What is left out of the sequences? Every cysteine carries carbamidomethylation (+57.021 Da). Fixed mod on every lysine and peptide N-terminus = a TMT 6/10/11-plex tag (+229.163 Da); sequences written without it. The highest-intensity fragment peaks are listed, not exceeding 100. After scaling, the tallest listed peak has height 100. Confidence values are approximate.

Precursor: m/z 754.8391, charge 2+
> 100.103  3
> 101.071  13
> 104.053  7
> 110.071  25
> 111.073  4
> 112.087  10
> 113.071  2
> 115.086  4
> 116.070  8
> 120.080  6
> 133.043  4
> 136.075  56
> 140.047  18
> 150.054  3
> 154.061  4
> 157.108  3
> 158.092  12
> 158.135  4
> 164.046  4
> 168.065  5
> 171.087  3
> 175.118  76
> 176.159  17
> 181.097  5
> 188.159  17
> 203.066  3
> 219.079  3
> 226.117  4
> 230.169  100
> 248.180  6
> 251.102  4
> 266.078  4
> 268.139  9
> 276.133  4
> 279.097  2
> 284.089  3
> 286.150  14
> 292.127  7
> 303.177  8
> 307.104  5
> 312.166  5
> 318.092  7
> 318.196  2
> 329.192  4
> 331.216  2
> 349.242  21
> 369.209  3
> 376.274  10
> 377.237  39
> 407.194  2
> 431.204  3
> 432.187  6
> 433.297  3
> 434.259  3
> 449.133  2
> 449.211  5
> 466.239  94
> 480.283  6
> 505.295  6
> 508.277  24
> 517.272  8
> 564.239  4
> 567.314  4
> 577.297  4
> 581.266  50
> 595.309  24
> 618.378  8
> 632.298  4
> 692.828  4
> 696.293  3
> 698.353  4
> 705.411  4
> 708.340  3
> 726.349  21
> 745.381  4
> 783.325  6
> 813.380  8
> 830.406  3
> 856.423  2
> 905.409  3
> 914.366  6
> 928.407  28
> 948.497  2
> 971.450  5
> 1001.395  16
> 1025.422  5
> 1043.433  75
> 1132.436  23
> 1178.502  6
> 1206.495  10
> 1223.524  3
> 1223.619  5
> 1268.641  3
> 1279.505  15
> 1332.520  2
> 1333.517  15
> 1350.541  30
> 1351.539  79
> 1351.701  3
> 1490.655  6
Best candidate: FMSMSDDYQR
Confidence: 99%
Modified residues: only the fixed ones; Calculated monoisotopic mass: 1507.6638 Da; Mass error: -0.1 ppm; Share of listed intensity explained: 66%; Backbone bonds with an ion: 9 of 9; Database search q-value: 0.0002; Protein match: Uncharacterized protein (NEMVEDRAFT_v1g88221, A7RNI7); Protein's organism: Nematostella vectensis; Precursor neutral mass: 1507.664 Da
What each peak is:
101.07,immonium Q
104.05,immonium M
112.09,immonium R-NH3
120.08,immonium F
136.08,immonium Y
157.11,y1-H2O
158.09,y1-NH3
175.12,y1
203.07,internal SD
219.08,internal MS
230.17,cleaved tag
251.10,internal DY-CO
279.10,internal DY
286.15,y2-NH3
292.13,internal YQ
303.18,y2
318.09,internal SDD
349.24,a1
377.24,b1
449.13,internal MSDD
449.21,y3-NH3
466.24,y3
480.28,a2
508.28,b2
564.24,y4-NH3
567.31,a3
577.30,b3-H2O
581.27,y4
595.31,b3
696.29,y5
698.35,a4
708.34,b4-H2O
726.35,b4
783.33,y6
813.38,b5
914.37,y7
928.41,b6
1001.40,y8
1025.42,b7-H2O
1043.43,b7
1132.44,y9
1178.50,a8
1206.50,b8

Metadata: This sample is of Nematostella vectensis origin. Experimental condition: material: decellularized mesoglea (extracellular matrix). Digestion enzyme: trypsin. MS/MS acquired on Q Exactive.